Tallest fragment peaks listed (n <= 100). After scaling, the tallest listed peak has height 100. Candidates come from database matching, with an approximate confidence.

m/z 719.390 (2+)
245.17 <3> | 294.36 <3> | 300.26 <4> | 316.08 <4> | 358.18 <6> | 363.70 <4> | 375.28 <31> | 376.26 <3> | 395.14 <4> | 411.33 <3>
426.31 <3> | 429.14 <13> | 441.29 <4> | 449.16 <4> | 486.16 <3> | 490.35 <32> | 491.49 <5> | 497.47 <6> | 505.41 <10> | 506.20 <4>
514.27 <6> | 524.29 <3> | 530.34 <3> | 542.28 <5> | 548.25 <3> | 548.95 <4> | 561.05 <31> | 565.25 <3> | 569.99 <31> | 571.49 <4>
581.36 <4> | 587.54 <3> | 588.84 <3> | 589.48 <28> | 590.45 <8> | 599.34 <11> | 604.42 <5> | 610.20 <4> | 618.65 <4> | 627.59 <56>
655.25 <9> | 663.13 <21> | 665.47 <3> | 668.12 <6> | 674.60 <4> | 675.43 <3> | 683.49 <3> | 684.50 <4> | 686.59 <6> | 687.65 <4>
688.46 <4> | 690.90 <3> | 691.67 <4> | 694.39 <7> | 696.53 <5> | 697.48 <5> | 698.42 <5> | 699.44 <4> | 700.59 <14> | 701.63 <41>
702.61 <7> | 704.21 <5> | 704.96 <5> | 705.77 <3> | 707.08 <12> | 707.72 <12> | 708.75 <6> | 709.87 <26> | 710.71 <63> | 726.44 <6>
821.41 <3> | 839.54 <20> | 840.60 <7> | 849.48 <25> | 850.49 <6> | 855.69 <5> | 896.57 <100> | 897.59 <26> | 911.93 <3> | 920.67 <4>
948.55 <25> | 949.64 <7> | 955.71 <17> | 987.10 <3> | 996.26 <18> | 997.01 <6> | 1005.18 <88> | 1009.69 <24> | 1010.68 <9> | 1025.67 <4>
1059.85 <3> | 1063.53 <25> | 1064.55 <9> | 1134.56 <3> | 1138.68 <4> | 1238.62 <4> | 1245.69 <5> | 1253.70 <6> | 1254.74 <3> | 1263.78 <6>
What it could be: {"IADELGLHVDTVR": "confident, 99%"}
Elemental formula: C62H104N18O21
Theoretical neutral mass: 1436.7623 Da
Intensity explained: 60%
Bonds covered: 11 of 12
Taxon: Bacteroides thetaiotaomicron
Neutral mass: 1436.765 Da
Ions assigned:
y3: 375.28
y4: 490.35
y5: 589.48
y6: 726.44
y7: 839.54
y8: 896.57
y9: 1009.69
y9²⁺: 505.41
y10: 1138.68
y10²⁺: 569.99
y11: 1253.70
y11²⁺: 627.59
y12²⁺: 663.13
b3: 300.26
b4: 429.14
b5: 542.28
b6: 599.34
b8: 849.48
b9: 948.55
b10: 1063.53
b12: 1263.78
y10-H2O²⁺: 561.05
b5-H2O: 524.29
b6-H2O: 581.36
b7-H2O: 694.39
b12-H2O: 1245.69
a5: 514.27
precursor-H2O²⁺: 710.71
y3 M+1: 376.26
y4 M+1: 491.49
y5 M+1: 590.45
y7 M+1: 840.60
b8 M+1: 850.49
y8 M+1: 897.59
b9 M+1: 949.64
y9 M+1: 1010.68
b10 M+1: 1064.55
y11 M+1: 1254.74

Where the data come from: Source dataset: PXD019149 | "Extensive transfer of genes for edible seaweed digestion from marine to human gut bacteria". The biological source of the sample is Bacteroides thetaiotaomicron. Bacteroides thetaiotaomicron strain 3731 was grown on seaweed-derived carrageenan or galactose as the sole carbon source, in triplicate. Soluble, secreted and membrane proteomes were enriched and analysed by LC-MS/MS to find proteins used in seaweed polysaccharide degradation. The sample: strain: 3731. The peptides result from digestion with trypsin. Instrument used: LTQ Orbitrap Classic. Fragmentation used: CID. The fragment scans are low resolution (about ±0.5 m/z).